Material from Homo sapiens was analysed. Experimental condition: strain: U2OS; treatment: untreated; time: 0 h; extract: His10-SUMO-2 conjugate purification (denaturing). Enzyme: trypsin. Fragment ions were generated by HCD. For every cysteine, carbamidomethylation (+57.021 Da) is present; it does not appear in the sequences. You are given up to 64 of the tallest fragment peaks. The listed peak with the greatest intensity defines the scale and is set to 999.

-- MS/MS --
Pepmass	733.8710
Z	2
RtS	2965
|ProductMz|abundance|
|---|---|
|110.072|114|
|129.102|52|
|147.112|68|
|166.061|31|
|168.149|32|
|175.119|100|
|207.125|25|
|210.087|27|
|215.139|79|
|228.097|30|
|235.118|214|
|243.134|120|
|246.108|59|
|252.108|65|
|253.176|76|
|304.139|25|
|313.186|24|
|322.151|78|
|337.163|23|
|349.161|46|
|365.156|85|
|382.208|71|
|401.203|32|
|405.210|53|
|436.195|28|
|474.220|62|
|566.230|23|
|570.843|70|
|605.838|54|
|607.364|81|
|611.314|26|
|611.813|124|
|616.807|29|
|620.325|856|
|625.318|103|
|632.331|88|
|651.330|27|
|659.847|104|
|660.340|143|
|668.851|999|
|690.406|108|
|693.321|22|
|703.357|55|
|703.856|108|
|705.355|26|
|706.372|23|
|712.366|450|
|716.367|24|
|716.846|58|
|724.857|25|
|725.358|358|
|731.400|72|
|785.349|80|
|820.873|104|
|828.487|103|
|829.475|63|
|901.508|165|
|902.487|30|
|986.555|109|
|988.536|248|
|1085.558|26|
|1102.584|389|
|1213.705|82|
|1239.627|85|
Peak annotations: y1 = 175.119 | y3 = 405.210 | y5 = 632.331 | y6 = 731.400 | y8 = 901.508 | y9 = 988.536 | y10 = 1102.584 | y11 = 1239.627 | y11^2+ = 620.325 | y12^2+ = 668.851 | b2 = 228.097 | b3 = 365.156 | b5 = 566.230 | y10-17 = 1085.558 | y11-18^2+ = 611.314 | y11-17^2+ = 611.813 | y12-18^2+ = 659.847 | y12-17^2+ = 660.340 | b2-18 = 210.087 | a3 = 337.163 | precursor-18^2+ = 724.857 | precursor-17^2+ = 725.358 | PH-28 internal = 207.125 | LT internal = 215.139 | PH internal = 235.118 | HN internal = 252.108 | PHN internal = 349.161 | PHNS internal = 436.195 | imm(H) = 110.072
Match: [+43.0058]-SPHNSGLVNLTER [99%]
Elemental formula: C60H99N21O22
Calculated monoisotopic mass: 1465.7274 Da
Precursor mass error: +0.1 ppm
Cleavages seen: 9 of 12